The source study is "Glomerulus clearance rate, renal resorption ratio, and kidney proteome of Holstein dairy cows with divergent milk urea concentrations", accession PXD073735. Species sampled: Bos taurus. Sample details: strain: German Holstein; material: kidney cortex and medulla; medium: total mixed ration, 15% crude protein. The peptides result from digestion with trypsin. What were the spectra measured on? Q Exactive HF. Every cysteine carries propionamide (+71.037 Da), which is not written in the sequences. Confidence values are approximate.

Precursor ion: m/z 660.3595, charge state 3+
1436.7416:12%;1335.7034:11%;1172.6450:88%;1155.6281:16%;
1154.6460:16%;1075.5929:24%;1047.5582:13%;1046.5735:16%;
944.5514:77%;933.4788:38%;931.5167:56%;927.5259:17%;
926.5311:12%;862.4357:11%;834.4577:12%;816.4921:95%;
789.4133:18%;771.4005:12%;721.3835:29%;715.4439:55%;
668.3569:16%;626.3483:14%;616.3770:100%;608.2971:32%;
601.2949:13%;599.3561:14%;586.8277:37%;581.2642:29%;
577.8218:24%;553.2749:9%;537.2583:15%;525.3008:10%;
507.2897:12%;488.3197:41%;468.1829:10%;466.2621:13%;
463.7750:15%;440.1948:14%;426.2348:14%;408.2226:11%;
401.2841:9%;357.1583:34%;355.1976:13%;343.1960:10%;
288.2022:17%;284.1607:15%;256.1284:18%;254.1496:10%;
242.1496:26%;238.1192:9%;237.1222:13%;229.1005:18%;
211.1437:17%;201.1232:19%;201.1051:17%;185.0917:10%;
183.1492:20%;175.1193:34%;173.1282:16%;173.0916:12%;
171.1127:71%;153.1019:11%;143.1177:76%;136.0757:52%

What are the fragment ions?
| m/z | ion |
|---|---|
| 175.12 | y1 +R |
| 288.20 | y2 +L |
| 401.28 | y3 +I |
| 488.32 | y4 +S |
| 616.38 | y5 +Q |
| 715.44 | y6 +V |
| 816.49 | y7 +T |
| 944.55 | y8 +Q |
| 1075.59 | y9 +M |
| 1172.65 | y10 +P |
| 586.83 | y10^2 |
| 1335.70 | y11 +Y |
| 668.36 | y11^2 |
| 1436.74 | y12 +T |
| 171.11 | b2 +AV |
| 242.15 | b3 +A |
| 343.20 | b4 +T |
| 599.36 | y5-NH3 |
| 927.53 | y8-NH3 |
| 463.78 | y8-H2O^2 |
| 1155.63 | y10-NH3 |
| 577.82 | y10-H2O^2 |
| 153.10 | b2-H2O |
| 426.23 | b5-H2O |
| 525.30 | b6-H2O |
| 626.35 | b7-H2O |
| 789.41 | b8-H2O |
| 143.12 | a2 |
| 173.09 | internal-AT |
| 173.13 | internal-TV-CO |
| 201.11 | internal-PM-CO |
| 201.12 | internal-TV |
| 229.10 | internal-PM |
| 357.16 | internal-PMQ |
| 136.08 | imm Y |

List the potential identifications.
AVATTVTYPMQTVQSILR [0.99]

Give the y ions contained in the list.
y1, y2, y3, y4, y5, y6, y7, y8, y9, y10, y11 and y12.

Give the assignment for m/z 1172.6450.
The ion observed at m/z 1172.6450 is y10. It represents the last 10 residues (PMQTVQSILR), charge 1+.